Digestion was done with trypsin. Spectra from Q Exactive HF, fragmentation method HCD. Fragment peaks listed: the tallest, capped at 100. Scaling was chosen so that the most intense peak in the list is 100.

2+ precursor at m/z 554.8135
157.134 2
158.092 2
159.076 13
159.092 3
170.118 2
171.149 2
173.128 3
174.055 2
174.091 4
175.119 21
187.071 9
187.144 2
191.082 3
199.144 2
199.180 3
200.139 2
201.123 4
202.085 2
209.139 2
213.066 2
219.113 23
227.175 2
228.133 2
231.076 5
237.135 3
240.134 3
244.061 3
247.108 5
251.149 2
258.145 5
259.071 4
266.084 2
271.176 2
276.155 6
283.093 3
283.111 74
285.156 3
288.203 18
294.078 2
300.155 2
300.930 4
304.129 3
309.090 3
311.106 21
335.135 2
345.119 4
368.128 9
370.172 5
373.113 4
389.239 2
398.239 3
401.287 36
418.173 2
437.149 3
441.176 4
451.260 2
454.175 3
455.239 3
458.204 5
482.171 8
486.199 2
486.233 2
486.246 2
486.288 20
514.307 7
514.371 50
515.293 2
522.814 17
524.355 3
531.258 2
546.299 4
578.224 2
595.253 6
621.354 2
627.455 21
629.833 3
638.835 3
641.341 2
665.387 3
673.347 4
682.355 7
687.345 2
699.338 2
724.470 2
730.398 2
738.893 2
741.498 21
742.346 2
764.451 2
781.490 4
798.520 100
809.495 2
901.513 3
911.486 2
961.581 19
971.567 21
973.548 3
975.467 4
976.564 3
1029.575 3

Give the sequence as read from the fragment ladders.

The precursor has m/z 554.8135 and charge 2+, which gives a neutral mass of 1107.612 Da.

From a start of water plus a proton (19.018), the y ions read from the C-terminal end:
y1 175.119: +156.101 = R
y2 288.203: +113.084 = L/I
y3 401.287: +113.084 = L/I
y4 514.371: +113.084 = L/I
y5 627.455: +113.084 = L/I
y6 741.498: +114.043 = N
y7 798.520: +57.022 = G
y8 961.581: +163.061 = Y
What is left from the last y ion to MH+: 147.04 = M(+15.99)

b-ion series, N-terminus onward, starting at 1.007 (a proton):
b2 311.106: +310.099 = a gap that may be M(+15.99) + Y (this step gives no order)
b3 368.128: +57.022 = G
b4 482.171: +114.043 = N
b5 595.253: +113.082 = L/I

The peptide in the match is M(ox)YGNIIILR, at 1107.611 Da by calculation. The masses do not tell L from I, so that choice is not read from the ladders.

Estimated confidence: firm
Identified fragments: 175.12: y1, 288.20: y2, 401.29: y3, 514.37: y4, 627.46: y5, 741.50: y6, 798.52: y7, 961.58: y8, 311.11: b2, 368.13: b3, 482.17: b4, 595.25: b5, 158.09: y1-17, 271.18: y2-17, 724.47: y6-17, 781.49: y7-17, 247.11: b2-64, 304.13: b3-64, 418.17: b4-64, 531.26: b5-64, 578.22: b5-17, 283.11: a2, 454.18: a4, 522.81: precursor-64^2, 546.30: precursor-17^2, 199.18: II-28 internal, 200.14: NI-28 internal, 227.18: II internal, 228.13: NI internal, 285.16: GNI internal, 335.14: YGN internal, 398.24: GNII internal